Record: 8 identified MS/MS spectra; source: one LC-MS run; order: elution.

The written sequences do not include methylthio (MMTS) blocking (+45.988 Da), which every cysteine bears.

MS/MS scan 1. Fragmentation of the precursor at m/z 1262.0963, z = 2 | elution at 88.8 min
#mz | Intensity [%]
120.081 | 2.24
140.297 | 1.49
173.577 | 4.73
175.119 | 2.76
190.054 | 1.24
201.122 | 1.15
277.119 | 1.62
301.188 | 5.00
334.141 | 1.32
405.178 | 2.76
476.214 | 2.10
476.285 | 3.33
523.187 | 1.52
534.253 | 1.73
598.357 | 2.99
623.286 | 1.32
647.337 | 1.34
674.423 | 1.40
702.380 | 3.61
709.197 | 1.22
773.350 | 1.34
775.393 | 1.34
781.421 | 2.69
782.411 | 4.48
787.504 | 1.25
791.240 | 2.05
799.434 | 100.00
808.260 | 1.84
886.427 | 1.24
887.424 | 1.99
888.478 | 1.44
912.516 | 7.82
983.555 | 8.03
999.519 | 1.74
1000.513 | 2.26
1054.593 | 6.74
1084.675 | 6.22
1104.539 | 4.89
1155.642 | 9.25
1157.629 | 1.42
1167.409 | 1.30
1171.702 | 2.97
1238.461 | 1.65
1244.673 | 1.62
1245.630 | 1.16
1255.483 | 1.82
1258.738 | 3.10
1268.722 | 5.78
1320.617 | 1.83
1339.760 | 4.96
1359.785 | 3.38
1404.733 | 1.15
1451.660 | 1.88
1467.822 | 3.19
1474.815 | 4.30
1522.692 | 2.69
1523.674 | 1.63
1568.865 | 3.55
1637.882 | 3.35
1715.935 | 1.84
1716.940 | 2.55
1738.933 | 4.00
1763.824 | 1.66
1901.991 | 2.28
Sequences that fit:
1. VNCSDNEFTQALTAAIPPESLTR 0.99
Molecular formula: C106H171N29O38S2
Precursor mass error: -0.0 ppm
Explained intensity: 66%
Bonds covered: 13 of 22
Protein: MICOS complex subunit Mic60 (Immt, Q8CAQ8)
Stretches of unproven order: V1-E7, P18-E19, S20-T22
Peak labels: y1 at 175.119, y4 at 476.285, y6 at 702.380, y7 at 799.434, y8 at 912.516, y9 at 983.555, y10 at 1054.593, y11 at 1155.642, y12 at 1268.722, y13 at 1339.760, y14 at 1467.822, y15 at 1568.865, y16 at 1715.935, b7 at 808.260, b11 at 1255.483, y7-H2O at 781.421, y7-NH3 at 782.411, b7-NH3 at 791.240, b10-NH3 at 1167.409, internal SL at 201.122, internal EF at 277.119, imm(F) at 120.081, y16 13C at 1716.940

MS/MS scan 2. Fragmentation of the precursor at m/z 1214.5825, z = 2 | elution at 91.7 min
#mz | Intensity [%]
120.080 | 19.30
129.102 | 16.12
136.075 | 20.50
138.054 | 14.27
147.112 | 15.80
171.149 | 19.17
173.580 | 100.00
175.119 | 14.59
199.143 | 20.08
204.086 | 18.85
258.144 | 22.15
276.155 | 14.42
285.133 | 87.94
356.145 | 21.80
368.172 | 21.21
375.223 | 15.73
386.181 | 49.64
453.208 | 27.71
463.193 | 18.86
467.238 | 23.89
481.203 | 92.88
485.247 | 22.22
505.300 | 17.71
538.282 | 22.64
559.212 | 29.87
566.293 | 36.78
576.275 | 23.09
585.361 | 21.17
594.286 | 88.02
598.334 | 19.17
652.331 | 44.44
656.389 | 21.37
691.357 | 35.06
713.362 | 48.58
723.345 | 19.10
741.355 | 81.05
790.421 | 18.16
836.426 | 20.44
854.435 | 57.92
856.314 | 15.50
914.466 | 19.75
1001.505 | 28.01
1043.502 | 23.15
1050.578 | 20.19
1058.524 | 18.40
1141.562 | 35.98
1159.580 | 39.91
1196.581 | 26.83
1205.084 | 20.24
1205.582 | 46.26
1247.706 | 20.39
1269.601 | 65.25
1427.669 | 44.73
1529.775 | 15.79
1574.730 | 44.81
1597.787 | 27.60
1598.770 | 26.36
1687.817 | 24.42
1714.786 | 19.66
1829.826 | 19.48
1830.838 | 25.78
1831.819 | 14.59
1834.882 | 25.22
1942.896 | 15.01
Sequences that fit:
1. EDVHLFLFGTPEEYVNYVEK 0.99
Molecular formula: C114H162N24O35
Precursor mass error: -5.3 ppm
Explained intensity: 58%
Bonds covered: 14 of 19
Protein: ABPA2 (Scgb1b2, O35176)
Stretches of unproven order: E1-H4, P11-E12, Y14-V15
Peak labels: y1 at 147.112, y2 at 276.155, y3 at 375.223, y4 at 538.282, y5 at 652.331, y7 at 914.466, y8 at 1043.502, y10 at 1269.601, y12 at 1427.669, y13 at 1574.730, y14 at 1687.817, y15 at 1834.882, b4 at 481.203, b5 at 594.286, b6 at 741.355, b7 at 854.435, b8 at 1001.505, b9 at 1058.524, b10 at 1159.580, y1-H2O at 129.102, y2-H2O at 258.144, b4-H2O at 463.193, b5-H2O at 576.275, b6-H2O at 723.345, b7-H2O at 836.426, b10-H2O at 1141.562, a4 at 453.208, a5 at 566.293, a6 at 713.362, precursor-H2O++ at 1205.582, internal PEE at 356.145, imm(F) at 120.080, imm(Y) at 136.075

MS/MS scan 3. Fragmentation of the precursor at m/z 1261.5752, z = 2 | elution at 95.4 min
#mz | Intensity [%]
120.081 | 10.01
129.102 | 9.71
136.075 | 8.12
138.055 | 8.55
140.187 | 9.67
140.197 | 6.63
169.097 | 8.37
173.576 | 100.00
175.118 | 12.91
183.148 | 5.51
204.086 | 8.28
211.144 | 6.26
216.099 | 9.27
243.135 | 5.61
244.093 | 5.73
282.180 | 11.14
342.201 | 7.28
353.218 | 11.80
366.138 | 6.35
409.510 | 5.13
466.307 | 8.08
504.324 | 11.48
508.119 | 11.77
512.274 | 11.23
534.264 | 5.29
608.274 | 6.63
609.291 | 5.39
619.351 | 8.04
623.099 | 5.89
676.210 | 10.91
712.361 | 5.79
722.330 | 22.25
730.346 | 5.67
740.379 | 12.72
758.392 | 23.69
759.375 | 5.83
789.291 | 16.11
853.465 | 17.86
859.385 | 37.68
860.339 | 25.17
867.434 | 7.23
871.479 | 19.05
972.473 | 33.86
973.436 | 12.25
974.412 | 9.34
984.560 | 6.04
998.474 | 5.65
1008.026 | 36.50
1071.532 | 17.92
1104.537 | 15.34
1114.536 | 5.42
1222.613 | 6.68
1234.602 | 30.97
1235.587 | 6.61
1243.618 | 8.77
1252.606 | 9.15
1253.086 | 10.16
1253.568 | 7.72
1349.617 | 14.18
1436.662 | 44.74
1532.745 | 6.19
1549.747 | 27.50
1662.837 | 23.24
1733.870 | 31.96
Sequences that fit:
1. NECDPALALLSDYVLHNSNTMR 0.99
Molecular formula: C105H168N30O36S3
Precursor mass error: -1.6 ppm
Explained intensity: 53%
Bonds covered: 15 of 21
Protein: 26S proteasome non-ATPase regulatory subunit 2 (Psmd2, Q8VDM4)
Stretches of unproven order: N1-E2, C3-D4, P5-A6, S18-M21
Peak labels: y1 at 175.118, y5 at 608.274, y6 at 722.330, y7 at 859.385, y8 at 972.473, y9 at 1071.532, y10 at 1234.602, y11 at 1349.617, y12 at 1436.662, y13 at 1549.747, y14 at 1662.837, y15 at 1733.870, y15++ at 867.434, y18++ at 1008.026, b2 at 244.093, b4 at 508.119, b6 at 676.210, b7 at 789.291, b8 at 860.339, a2 at 216.099, precursor-NH3++ at 1253.086, internal PA at 169.097, internal PAL at 282.180, internal PALA at 353.218, internal PALAL at 466.307, imm(Y) at 136.075

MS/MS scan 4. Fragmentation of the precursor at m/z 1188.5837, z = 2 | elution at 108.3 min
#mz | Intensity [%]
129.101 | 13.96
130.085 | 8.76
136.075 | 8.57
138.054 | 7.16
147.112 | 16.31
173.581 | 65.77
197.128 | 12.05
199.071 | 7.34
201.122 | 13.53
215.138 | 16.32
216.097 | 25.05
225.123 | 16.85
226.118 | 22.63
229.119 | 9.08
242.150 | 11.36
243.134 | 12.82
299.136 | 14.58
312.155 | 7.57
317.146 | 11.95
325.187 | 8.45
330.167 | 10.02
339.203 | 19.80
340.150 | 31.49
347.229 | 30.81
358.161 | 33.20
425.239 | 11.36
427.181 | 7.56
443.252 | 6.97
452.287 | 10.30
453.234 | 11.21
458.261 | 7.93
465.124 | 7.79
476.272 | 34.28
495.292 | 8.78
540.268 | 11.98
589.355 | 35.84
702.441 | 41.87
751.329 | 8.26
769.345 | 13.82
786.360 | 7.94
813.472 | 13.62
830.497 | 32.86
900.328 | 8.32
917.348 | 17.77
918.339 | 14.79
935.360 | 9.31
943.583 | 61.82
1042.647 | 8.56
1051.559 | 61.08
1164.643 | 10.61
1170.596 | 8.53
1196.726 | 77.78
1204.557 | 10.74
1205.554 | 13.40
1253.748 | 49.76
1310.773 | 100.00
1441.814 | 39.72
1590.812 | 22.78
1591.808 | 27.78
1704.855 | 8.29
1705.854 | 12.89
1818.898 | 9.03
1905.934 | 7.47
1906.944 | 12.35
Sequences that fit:
1. ELDLSNNCMGGPGVLQLLESLK 0.99
Molecular formula: C100H170N26O34S3
Precursor mass error: -0.3 ppm
Explained intensity: 72%
Bonds covered: 18 of 21
Protein: Ribonuclease inhibitor (Rnh1, Q91VI7)
Stretches of unproven order: E1-L2, P12-G13, S20-L21
Peak labels: y1 at 147.112, y3 at 347.229, y4 at 476.272, y5 at 589.355, y6 at 702.441, y7 at 830.497, y8 at 943.583, y9 at 1042.647, y11 at 1196.726, y12 at 1253.748, y13 at 1310.773, y14 at 1441.814, y15 at 1590.812, y16 at 1704.855, y17 at 1818.898, y18 at 1905.934, b2 at 243.134, b3 at 358.161, b7 at 786.360, b8 at 935.360, y1-H2O at 129.101, y1-NH3 at 130.085, y4-H2O at 458.261, y7-NH3 at 813.472, b2-H2O at 225.123, b3-H2O at 340.150, b4-H2O at 453.234, b5-H2O at 540.268, b7-NH3 at 769.345, b8-H2O at 917.348, b8-NH3 at 918.339, a2 at 215.138, a3 at 330.167, internal LS at 201.122, internal LD at 229.119, internal LQ at 242.150, internal LLES at 443.252, internal SNNC at 465.124, internal PGVLQ at 495.292, y15 13C at 1591.808, y16 13C at 1705.854, y18 13C at 1906.944

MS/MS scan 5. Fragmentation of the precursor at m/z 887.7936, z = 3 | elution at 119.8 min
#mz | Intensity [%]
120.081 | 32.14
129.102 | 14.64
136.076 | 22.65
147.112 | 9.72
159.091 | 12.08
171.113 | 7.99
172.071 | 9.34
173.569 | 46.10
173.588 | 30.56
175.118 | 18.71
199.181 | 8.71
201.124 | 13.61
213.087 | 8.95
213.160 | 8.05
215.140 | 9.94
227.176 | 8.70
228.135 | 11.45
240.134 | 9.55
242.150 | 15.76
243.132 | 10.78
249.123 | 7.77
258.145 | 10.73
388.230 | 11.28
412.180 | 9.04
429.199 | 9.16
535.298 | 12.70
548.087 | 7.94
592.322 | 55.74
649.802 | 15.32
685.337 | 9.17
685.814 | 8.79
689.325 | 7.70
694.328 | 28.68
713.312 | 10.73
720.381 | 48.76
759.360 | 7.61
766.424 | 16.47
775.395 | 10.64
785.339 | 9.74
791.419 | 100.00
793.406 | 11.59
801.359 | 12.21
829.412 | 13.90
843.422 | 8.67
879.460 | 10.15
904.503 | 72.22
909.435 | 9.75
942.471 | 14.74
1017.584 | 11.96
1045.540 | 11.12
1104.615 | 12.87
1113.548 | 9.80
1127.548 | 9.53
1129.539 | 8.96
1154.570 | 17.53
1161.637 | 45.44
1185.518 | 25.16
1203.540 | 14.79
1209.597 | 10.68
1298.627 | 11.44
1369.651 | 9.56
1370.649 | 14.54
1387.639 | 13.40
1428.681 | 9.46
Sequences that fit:
1. NGSGLDWATAETLALGSLLAQGFNVR 0.99
Molecular formula: C117H185N33O38
Precursor mass error: +1.2 ppm
Explained intensity: 58%
Bonds covered: 14 of 25
Protein: 2-oxoadipate dehydrogenase complex component E1 (Dhtkd1, A2ATU0)
Stretches of unproven order: N1-G2, S3-A8, T9-T12, L13-A14, N24-V25
Peak labels: y1 at 175.118, y3 at 388.230, y4 at 535.298, y5 at 592.322, y6 at 720.381, y7 at 791.419, y8 at 904.503, y9 at 1017.584, y10 at 1104.615, y11 at 1161.637, b2 at 172.071, b8 at 801.359, b12 at 1203.540, b14 at 1387.639, b5-NH3 at 412.180, b12-H2O at 1185.518, b13-H2O at 1298.627, b14-H2O at 1369.651, b14-NH3 at 1370.649, internal GL at 171.113, internal LL-CO at 199.181, internal SL at 201.124, internal TL at 215.140, internal LL at 227.176, internal SGL-H2O at 240.134, internal ALG at 242.150, internal SGL at 258.145, imm(F) at 120.081, imm(W) at 159.091

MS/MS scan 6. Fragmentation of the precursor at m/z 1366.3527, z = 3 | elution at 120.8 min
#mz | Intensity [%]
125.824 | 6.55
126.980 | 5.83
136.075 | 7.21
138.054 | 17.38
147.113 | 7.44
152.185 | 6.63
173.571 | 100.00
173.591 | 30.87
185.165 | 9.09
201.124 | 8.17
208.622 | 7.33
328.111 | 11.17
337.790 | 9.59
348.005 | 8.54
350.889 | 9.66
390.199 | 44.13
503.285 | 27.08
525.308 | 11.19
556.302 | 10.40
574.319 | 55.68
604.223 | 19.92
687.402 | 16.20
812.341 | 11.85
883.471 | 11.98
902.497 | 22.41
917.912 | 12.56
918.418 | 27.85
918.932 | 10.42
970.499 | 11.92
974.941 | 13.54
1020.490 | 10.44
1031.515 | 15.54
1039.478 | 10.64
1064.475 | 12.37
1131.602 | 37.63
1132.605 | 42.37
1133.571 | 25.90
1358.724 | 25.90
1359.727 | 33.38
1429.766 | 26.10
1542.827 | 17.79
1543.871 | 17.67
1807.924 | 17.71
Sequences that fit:
1. IVPDDFETM[+15.9949]LNSNINDLLMVTYLANLTQSQIALNEK 0.90
Molecular formula: C179H290N44O61S2
Precursor mass error: -0.5 ppm
Explained intensity: 49%
Bonds covered: 11 of 35
Protein: Eukaryotic translation initiation factor 3 subunit F (Eif3f, Q9DCH4)
Stretches of unproven order: I1-M9, L10-Y22, N25-L26, T27-Q28, S29-Q30, N34-E35
Peak labels: y1 at 147.113, y3 at 390.199, y4 at 503.285, y5 at 574.319, y6 at 687.402, y8 at 902.497, y10 at 1131.602, y12 at 1358.724, y13 at 1429.766, y14 at 1542.827, b9 at 1064.475, y5-H2O at 556.302, a2 at 185.165, internal PDDFE at 604.223, imm(Y) at 136.075, y10 13C at 1132.605, y12 13C at 1359.727

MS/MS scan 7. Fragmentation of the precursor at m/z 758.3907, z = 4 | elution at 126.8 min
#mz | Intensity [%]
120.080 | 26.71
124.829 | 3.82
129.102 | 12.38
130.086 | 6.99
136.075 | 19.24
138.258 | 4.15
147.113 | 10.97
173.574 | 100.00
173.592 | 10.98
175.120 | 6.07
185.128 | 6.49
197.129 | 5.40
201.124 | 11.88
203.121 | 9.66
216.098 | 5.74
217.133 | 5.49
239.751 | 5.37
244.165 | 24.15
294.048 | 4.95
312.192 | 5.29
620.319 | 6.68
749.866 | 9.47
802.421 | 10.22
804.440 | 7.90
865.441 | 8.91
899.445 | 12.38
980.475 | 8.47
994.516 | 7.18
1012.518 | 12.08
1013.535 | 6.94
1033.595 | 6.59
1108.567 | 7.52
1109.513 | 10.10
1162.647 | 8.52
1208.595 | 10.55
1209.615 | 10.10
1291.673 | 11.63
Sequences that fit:
1. EAQKELEALIQNLENVVEDYMLVDPK 0.90
Molecular formula: C133H216N32O46S
Precursor mass error: +2.3 ppm
Explained intensity: 33%
Bonds covered: 8 of 25
Protein: Vigilin (Hdlbp, Q8VDJ3)
Stretches of unproven order: E1-A8, I10-V16, Y20-D24
Peak labels: y1 at 147.113, y2 at 244.165, y7 at 865.441, y8 at 980.475, y9 at 1109.513, y10 at 1208.595, b8 at 899.445, b9 at 1012.518, y1-H2O at 129.102, y1-NH3 at 130.086, b9-H2O at 994.516, imm(Y) at 136.075

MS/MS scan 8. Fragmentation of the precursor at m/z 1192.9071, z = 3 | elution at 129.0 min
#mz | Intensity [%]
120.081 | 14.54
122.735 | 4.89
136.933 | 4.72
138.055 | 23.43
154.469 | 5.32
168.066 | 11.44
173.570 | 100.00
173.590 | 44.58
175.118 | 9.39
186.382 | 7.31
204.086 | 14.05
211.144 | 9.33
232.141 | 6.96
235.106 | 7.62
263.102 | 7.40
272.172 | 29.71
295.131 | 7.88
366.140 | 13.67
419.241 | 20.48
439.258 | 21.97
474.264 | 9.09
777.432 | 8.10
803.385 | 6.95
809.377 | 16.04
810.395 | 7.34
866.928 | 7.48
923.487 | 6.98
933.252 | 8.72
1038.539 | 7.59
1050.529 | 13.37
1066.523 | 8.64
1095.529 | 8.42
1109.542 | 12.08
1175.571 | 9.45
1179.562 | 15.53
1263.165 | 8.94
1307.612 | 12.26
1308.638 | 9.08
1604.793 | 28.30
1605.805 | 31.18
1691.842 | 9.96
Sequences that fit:
1. DFFPLLDFAYMPNNSLSPSLQEQLCQLFPR 0.90
Molecular formula: C164H242N38O46S3
Precursor mass error: +1.9 ppm
Explained intensity: 40%
Bonds covered: 11 of 29
Protein: Transmembrane protein 214 (Tmem214, Q8BM55)
Stretches of unproven order: D1-F2, F3-A9, Y10-L16, P18-L20, Q23-L24, C25-L27
Peak labels: y1 at 175.118, y2 at 272.172, y3 at 419.241, y6 at 809.377, y8 at 1050.529, y9 at 1179.562, y10 at 1307.612, y13 at 1604.793, y14 at 1691.842, b2 at 263.102, b9 at 1066.523, a2 at 235.106, internal PLLD at 439.258, imm(F) at 120.081, y13 13C at 1605.805

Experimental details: Sample origin: Mus musculus. Sample details: material: lacrimal gland; strain: BALB/c; health: healthy control; time: 38 weeks of age; extract: urea lysate, S-Trap tryptic digest. The peptides come from proteins digested with trypsin. Instrument and fragmentation method: Orbitrap Fusion ETD, HCD.